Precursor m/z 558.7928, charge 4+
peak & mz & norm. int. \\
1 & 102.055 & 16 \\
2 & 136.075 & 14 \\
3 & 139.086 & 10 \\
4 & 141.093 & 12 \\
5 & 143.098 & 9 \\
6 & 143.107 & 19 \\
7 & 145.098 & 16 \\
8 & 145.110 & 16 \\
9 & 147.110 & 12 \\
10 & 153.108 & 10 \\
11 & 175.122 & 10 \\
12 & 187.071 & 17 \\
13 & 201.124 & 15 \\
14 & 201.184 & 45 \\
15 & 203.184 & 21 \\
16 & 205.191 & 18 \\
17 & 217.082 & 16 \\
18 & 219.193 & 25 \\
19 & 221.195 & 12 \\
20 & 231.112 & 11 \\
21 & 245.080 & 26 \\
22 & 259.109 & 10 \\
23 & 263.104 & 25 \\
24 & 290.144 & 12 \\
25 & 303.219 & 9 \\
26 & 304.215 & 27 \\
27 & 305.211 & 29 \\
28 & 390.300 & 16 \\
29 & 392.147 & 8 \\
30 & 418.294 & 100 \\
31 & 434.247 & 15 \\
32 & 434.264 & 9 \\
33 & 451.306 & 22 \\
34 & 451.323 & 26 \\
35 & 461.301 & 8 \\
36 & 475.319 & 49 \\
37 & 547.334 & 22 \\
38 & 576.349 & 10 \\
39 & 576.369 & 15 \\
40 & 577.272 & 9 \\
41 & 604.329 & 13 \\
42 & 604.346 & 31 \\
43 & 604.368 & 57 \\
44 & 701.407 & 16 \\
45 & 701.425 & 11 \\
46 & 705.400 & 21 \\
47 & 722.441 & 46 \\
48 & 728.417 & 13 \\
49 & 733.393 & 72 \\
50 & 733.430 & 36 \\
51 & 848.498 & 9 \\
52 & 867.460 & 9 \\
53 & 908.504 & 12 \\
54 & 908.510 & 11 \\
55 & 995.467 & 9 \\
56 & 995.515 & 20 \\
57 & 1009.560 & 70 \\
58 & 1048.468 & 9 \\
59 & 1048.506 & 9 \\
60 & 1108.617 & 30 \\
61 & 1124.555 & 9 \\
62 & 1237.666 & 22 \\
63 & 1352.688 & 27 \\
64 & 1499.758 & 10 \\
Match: (itraq8)-LGEEFDEVTADDRK(itraq8) (almost certain, 99%)
Mods: an iTRAQ 8-plex tag on the N-terminus and an iTRAQ 8-plex tag on K14 | Formula: C82[13C]14H154N24[15N]2O34 | Mass error: -4.9 ppm | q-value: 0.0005 | From protein: Cytosolic fatty-acid binding proteins domain-containing protein (FABP4, A0ABI7W7X0) | Location: 67-80 | Protein's organism: Felis catus | Precursor neutral mass: 2231.142 Da | Order not shown by the fragments: A10-D11
Labelled peaks: b1 (418.294) | b4 (733.393) | y6 (1009.560) | b3 (604.368) | b2 (475.319) | y3 (722.441) | y7 (1108.617) | cleaved tag (305.211) | y9 (1352.688) | y2^2+ (304.215) | y1 (451.323) | internal FD (263.104) | y8 (1237.666) | b6 (995.515) | internal GE (187.071) | immonium E (102.055) | a1 (390.300) | a3 (576.369) | internal VT (201.124) | y5 (908.510) | y10 (1499.758) | b7 (1124.555) | internal EFD (392.147)

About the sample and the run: In terms of species, the sample is from Felis catus. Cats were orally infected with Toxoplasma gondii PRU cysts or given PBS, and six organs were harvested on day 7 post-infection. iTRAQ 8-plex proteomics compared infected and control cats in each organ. Sample details: time: 7 days post-infection. Proteins were digested with trypsin. Acquisition instrument: TripleTOF 5600.